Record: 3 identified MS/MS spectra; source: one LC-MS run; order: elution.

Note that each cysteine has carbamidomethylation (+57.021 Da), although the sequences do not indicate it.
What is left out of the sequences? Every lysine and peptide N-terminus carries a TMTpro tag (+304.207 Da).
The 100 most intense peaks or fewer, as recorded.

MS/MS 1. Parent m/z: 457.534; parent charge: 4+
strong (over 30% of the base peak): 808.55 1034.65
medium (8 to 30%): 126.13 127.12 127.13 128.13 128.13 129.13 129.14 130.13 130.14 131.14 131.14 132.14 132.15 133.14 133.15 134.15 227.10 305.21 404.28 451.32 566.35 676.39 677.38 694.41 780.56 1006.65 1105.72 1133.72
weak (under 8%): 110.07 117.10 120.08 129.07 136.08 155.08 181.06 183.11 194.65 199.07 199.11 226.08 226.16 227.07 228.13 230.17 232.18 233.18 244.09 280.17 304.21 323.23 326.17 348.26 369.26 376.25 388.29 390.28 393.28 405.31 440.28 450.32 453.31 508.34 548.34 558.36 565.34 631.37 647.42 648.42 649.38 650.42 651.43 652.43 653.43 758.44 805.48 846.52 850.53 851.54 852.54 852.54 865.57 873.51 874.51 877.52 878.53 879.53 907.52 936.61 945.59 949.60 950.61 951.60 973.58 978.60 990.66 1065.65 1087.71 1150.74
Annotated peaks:
- 451.32: y1
- 226.16: y1 2+
- 566.35: y2
- 694.41: y3
- 376.25: b1
- 808.55: b2
- 453.31: b3 2+
- 1034.65: b4
- 1133.72: b5
- 548.34: y2-H2O
- 676.39: y3-H2O
- 677.38: y3-NH3
- 558.36: b5-H2O 2+
- 348.26: a1
- 780.56: a2
- 1006.65: a4
- 1105.72: a5
- 199.11: int(PE-CO)
- 227.10: int(PE)
- 228.13: int(VQ)
- 244.09: int(QD)
- 326.17: int(PEV)
- 305.21: whole tag
- 126.13: reporter
- 127.12: reporter
- 127.13: reporter
- 128.13: reporter
- 128.13: reporter
- 129.13: reporter
- 129.14: reporter
- 130.13: reporter
- 130.14: reporter
- 131.14: reporter
- 131.14: reporter
- 132.14: reporter
- 132.15: reporter
- 133.14: reporter
- 133.15: reporter
- 134.15: reporter
Possible peptides:
#1 AKPEVQDK (99%)

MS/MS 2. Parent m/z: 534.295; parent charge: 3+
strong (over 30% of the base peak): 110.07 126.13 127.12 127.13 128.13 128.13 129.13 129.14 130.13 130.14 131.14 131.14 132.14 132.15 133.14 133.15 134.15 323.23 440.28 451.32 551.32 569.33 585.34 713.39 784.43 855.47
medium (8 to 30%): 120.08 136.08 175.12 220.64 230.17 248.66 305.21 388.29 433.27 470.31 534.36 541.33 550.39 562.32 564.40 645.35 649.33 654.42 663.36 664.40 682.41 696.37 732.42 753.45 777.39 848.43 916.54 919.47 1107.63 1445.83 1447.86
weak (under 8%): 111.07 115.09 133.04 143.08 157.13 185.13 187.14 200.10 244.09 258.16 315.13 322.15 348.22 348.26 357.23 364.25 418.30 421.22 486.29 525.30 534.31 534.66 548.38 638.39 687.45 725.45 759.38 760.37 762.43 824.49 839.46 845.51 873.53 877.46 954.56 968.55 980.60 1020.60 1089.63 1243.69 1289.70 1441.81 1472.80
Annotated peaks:
- 175.12: y1
- 322.15: y2
- 421.22: y3
- 649.33: y5
- 777.39: y6
- 848.43: y7
- 919.47: y8
- 569.33: b2
- 682.41: b3
- 753.45: b4
- 824.49: b5
- 258.16: y2-CH4SO
- 357.23: y3-CH4SO
- 470.31: y4-CH4SO
- 585.34: y5-CH4SO
- 713.39: y6-CH4SO
- 759.38: y6-H2O
- 760.37: y6-NH3
- 784.43: y7-CH4SO
- 855.47: y8-CH4SO
- 968.55: y9-CH4SO
- 551.32: b2-H2O
- 664.40: b3-H2O
- 440.28: a1
- 541.33: a2
- 654.42: a3
- 725.45: a4
- 315.13: int(AQD)
- 136.08: imm. Y
- 305.21: whole tag
- 126.13: reporter
- 127.12: reporter
- 127.13: reporter
- 128.13: reporter
- 128.13: reporter
- 129.13: reporter
- 129.14: reporter
- 130.13: reporter
- 130.14: reporter
- 131.14: reporter
- 131.14: reporter
- 132.14: reporter
- 132.15: reporter
- 133.14: reporter
- 133.15: reporter
- 134.15: reporter
Possible peptides:
#1 YTLAAQDLVM(ox)R (99%)
Probably co-isolated: LQGEIAHVK (3+), giving y1 451.32, y2 550.39, y3 687.45, b4 732.42, b5 845.51, b6 916.54

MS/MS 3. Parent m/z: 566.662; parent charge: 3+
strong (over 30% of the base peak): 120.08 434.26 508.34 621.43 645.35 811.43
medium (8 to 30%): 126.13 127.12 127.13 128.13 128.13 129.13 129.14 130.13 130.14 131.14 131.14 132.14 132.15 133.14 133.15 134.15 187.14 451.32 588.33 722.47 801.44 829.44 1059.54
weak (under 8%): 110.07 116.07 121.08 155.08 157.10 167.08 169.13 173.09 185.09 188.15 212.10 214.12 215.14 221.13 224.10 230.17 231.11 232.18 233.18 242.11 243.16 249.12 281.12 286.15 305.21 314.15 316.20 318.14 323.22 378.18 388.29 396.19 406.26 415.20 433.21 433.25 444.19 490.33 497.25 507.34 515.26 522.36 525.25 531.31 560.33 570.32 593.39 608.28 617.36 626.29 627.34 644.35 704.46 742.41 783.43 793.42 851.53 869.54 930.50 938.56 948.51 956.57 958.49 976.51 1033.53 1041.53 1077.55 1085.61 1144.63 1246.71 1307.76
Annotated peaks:
- 451.32: y1
- 508.34: y2
- 621.43: y3
- 722.47: y4
- 869.54: y5
- 956.57: y6
- 434.26: b1
- 531.31: b2
- 588.33: b3
- 645.35: b4
- 742.41: b5
- 829.44: b6
- 976.51: b7
- 1077.55: b8
- 490.33: y2-H2O
- 704.46: y4-H2O
- 851.53: y5-H2O
- 938.56: y6-H2O
- 1246.71: y10-H2O
- 570.32: b3-H2O
- 627.34: b4-H2O
- 811.43: b6-H2O
- 958.49: b7-H2O
- 1059.54: b8-H2O
- 406.26: a1
- 560.33: a3
- 617.36: a4
- 801.44: a6
- 948.51: a7
- 155.08: int(PG)
- 157.10: int(PS-CO)
- 167.08: int(PS-H2O)
- 185.09: int(PS)
- 187.14: int(TI-CO)
- 212.10: int(PGG)
- 215.14: int(TI)
- 221.13: int(FT-CO)
- 224.10: int(GPS-H2O)
- 231.11: int(FT-H2O)
- 242.11: int(GPS)
- 249.12: int(FT)
- 396.19: int(PGGPS)
- 433.21: int(PSFT)
- 120.08: imm. F
- 305.21: whole tag
- 126.13: reporter
- 127.12: reporter
- 127.13: reporter
- 128.13: reporter
- 128.13: reporter
- 129.13: reporter
- 129.14: reporter
- 130.13: reporter
- 130.14: reporter
- 131.14: reporter
- 131.14: reporter
- 132.14: reporter
- 132.15: reporter
- 133.14: reporter
- 133.15: reporter
- 134.15: reporter
- 121.08: imm. F iso1
- 188.15: int(TI-CO) iso1
Possible peptides:
#1 EPGGPSFTIGK (99%)

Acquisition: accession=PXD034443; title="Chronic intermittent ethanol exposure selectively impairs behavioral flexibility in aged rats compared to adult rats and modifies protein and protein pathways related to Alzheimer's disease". The origin of the sample is Rattus norvegicus. Experimental condition: material: hippocampus; time: young adult (8 weeks old at start); tmt mix: ethanol gavage and water gavage rats; fraction: 6. Enzymatic digestion was performed using trypsin. The spectra were recorded on Q Exactive HF.